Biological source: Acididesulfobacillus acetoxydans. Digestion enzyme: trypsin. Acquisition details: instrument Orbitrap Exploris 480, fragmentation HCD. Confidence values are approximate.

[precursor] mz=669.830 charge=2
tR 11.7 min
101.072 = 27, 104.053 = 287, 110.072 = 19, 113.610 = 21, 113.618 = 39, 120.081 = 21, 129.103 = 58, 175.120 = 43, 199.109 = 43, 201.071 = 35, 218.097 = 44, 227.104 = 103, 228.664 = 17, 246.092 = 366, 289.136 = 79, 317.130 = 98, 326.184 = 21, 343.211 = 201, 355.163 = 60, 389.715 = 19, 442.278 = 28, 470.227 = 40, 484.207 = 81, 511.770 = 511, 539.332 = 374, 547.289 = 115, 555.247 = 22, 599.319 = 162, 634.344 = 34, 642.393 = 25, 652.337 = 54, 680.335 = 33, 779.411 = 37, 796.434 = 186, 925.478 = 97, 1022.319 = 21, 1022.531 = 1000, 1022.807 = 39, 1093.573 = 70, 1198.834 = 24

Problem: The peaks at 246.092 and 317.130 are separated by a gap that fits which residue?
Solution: That is a gap of 71.038, so it matches alanine (A) (residue mass 71.037).

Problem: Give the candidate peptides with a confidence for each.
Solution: GGMAPEQEPVPAR
Probability correct: 99%

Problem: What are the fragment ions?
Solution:
- 101.072: Imm-Q
- 104.053: Imm-M
- 175.120: y1
- 199.109: internal PE-28
- 218.097: a3
- 227.104: internal PE
- 246.092: b3
- 289.136: a4
- 317.130: b4
- 326.184: y3-17
- 343.211: y3
- 355.163: internal PEQ
- 389.715: y7-18^2+
- 442.278: y4
- 484.207: internal PEQE
- 511.770: y9^2+
- 539.332: y5
- 547.289: y10^2+
- 779.411: y7-17
- 796.434: y7
- 925.478: y8
- 1022.531: y9
- 1093.573: y10

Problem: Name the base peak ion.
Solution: Ion y9 is the peak at m/z 1022.531: the last 9 residues (PEQEPVPAR), charge 1+.